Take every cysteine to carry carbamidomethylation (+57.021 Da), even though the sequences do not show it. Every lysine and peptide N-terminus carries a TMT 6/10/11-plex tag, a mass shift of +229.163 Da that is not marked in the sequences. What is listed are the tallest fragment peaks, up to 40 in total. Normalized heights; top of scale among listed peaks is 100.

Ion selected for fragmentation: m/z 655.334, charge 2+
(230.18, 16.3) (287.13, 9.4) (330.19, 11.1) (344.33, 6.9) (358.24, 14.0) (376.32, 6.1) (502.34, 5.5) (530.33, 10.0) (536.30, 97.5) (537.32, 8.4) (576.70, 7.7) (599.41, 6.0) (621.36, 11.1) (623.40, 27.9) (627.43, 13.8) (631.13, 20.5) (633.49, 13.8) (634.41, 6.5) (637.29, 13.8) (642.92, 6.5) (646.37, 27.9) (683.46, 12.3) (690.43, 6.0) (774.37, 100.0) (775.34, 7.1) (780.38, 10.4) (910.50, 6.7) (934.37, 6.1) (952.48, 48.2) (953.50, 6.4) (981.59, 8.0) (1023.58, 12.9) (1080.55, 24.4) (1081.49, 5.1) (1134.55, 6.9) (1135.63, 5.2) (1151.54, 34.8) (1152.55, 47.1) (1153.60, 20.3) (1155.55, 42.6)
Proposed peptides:
1. GGWEDCK [almost certain]
Theoretical neutral mass: 1308.6538 Da; Intensity explained: 43%; Protein: Trinucleotide repeat-containing gene 6B protein (TNRC6B, Q9UPQ9); Residues: 795-801; Protein's organism: Homo sapiens; Residues the ladder does not order: E4-D5
Annotation: y1 376.32, y2 536.30, y4 780.38, y6 1023.58, b1 287.13, b2 344.33, b3 530.33, b5 774.37, b6 934.37, y1-H2O 358.24, a3 502.34, p-H2O++ 646.37, y2 13C 537.32, b5 13C 775.34

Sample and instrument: The analysed material came from Homo sapiens. Conditions of this sample: fraction: 18. Protease used: trypsin. MS2 spectra: CID, acquired on Orbitrap Fusion Lumos. The fragment scans are low resolution (about ±0.5 m/z).